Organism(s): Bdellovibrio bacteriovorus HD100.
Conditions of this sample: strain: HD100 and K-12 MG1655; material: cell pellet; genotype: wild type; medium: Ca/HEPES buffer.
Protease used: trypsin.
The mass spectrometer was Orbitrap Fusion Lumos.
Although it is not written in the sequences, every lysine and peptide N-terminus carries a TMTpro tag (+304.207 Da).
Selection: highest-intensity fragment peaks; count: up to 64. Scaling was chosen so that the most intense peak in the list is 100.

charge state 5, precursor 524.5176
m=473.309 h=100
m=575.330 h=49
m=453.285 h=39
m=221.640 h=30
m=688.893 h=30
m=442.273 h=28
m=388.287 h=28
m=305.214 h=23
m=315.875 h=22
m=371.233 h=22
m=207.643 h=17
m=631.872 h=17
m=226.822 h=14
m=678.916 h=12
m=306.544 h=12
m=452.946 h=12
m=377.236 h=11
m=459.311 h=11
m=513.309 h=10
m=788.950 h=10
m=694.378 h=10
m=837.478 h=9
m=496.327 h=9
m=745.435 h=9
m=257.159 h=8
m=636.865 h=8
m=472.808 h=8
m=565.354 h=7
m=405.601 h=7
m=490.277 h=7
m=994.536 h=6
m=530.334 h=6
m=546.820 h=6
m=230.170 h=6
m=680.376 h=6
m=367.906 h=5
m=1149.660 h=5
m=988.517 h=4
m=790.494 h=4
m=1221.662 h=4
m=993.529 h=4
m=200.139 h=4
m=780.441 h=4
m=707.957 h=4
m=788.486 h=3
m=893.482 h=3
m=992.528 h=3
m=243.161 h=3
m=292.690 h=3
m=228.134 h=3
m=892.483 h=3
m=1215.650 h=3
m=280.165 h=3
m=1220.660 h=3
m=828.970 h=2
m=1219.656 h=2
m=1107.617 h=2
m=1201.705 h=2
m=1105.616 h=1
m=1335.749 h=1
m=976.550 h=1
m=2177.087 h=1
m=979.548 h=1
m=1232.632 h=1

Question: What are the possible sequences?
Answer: HAKPSINIGIQEKDR, probability 99%

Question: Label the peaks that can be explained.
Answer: 200.139 is int IN-CO; 221.640 is b1^2; 228.134 is int IN; 257.159 is b2^2; 305.214 is tag ion; 315.875 is b3^3; 377.236 is b5^3; 442.273 is b1; 452.946 is b7^3; 473.309 is b3^2; 490.277 is y5^2; 513.309 is b2; 546.820 is y6^2; 565.354 is b5^2; 575.330 is y7^2; 631.872 is y8^2; 678.916 is b7^2; 680.376 is y9-NH3^2; 688.893 is y9^2; 745.435 is y10^2; 780.441 is y11-NH3^2; 788.950 is y11^2; 828.970 is y12-NH3^2; 837.478 is y12^2; 979.548 is y5; 1149.660 is y7

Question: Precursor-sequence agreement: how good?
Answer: +1.2 ppm, based on a calculated m/z of 524.5170.